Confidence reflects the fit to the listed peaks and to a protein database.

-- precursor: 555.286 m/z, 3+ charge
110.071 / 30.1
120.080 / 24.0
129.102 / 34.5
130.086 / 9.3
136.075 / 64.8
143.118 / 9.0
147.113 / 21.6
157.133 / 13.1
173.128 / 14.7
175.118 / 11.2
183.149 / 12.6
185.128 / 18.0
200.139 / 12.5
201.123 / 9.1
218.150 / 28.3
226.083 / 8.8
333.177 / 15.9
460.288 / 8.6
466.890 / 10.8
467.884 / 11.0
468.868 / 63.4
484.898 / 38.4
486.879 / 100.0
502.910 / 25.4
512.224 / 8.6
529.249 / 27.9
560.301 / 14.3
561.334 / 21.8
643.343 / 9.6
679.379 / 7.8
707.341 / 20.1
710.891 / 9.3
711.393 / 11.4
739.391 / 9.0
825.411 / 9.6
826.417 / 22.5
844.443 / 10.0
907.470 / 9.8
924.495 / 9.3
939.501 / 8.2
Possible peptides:
  ENFRPISLM(+15.99)NIDAK | high, 99%
Molecular formula: C72H118N20O23S | Backbone bonds with an ion: 8 of 13 | Source protein: LINE-1 retrotransposable element ORF2 protein (O00370) | Organism: Homo sapiens | Precursor neutral mass: 1662.836 Da | Order taken from the database: E1-N2, F3-I6, N10-I11
Annotated peaks: 120.08 [Imm-F], 129.10 [y1-H2O], 130.09 [y1-NH3], 147.11 [y1], 200.14 [y2-H2O], 201.12 [y2-NH3], 218.15 [y2], 226.08 [b2-H2O], 333.18 [y3], 529.25 [b4-H2O], 560.30 [y5], 643.34 [y6-CH4SO], 707.34 [y6], 710.89 [y12²⁺], 711.39 [y12²⁺ iso1], 739.39 [b6-H2O], 826.42 [b7-H2O], 844.44 [b7], 907.47 [y8], 939.50 [b8-H2O]

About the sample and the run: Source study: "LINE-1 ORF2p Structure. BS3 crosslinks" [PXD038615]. Sample organism: Homo sapiens. Experimental condition: material: purified full-length ORF2p protein; treatment: BS3 cross-linker. For digestion, trypsin was used. Note that the data were acquired on Orbitrap Exploris 480 with HCD fragmentation.